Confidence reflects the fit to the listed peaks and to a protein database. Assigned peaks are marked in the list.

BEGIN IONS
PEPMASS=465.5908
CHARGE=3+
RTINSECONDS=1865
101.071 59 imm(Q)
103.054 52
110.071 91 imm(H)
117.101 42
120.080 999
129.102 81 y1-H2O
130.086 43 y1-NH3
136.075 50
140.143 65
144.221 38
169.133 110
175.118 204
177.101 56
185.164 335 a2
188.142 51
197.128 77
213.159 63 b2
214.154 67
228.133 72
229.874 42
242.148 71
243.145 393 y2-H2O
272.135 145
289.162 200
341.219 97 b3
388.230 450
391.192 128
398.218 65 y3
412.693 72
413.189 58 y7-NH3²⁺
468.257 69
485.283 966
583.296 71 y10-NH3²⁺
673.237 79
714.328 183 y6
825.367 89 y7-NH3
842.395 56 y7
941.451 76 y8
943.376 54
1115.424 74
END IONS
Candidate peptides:
#1 LVQLVQGMQHNK - confident
Chemical formula: C60H103N19O17S; Explained intensity: 29%; Backbone bonds with an ion: 6 of 11; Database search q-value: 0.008; Residues whose order the peaks leave open: L1-V2, G7-Q9, H10-K12

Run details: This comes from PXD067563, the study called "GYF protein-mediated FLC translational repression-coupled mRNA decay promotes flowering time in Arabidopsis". Sample organism: Arabidopsis thaliana. The sample: material: seedlings; time: 1 week old; genotype: wild type; treatment: GFP-Trap pull-down; extract: GFP-Trap immunoprecipitate, on-bead digest. Digested with trypsin. For these measurements the instrument was Orbitrap Eclipse and fragmentation was done by HCD.